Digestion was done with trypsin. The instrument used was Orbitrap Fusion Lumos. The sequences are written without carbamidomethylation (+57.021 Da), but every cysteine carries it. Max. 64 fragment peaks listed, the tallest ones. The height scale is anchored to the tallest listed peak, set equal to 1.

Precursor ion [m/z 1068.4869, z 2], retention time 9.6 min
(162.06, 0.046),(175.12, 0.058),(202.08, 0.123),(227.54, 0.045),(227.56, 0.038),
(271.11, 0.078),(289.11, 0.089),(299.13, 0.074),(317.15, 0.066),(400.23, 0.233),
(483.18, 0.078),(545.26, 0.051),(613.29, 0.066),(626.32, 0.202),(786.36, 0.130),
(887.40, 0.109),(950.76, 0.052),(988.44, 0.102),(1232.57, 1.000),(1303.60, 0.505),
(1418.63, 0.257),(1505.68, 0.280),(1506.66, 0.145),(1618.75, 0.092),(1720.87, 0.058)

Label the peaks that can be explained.
175.12 → y1
400.23 → y4
626.32 → y6
786.36 → y7
887.40 → y8
988.44 → y9
1232.57 → y11
1303.60 → y12
1418.63 → y13
1505.68 → y14
1618.75 → y15
202.08 → b2
289.11 → b3
271.11 → b3-H2O
613.29 → b6-H2O
299.13 → SQT-H2O internal
317.15 → SQT internal

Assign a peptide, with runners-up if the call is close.
1) SNSQTLSDAPFTTCPEGPAR 99%

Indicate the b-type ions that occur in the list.
b2 and b3.

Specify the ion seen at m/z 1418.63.
m/z 1418.63 is y13: the last 13 residues (DAPFTTCPEGPAR), charge 1+.

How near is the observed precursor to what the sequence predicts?
+0.1 ppm, based on a calculated m/z of 1068.4867.

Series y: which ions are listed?
y1, y4, y6, y7, y8, y9, y11, y12, y13, y14 and y15.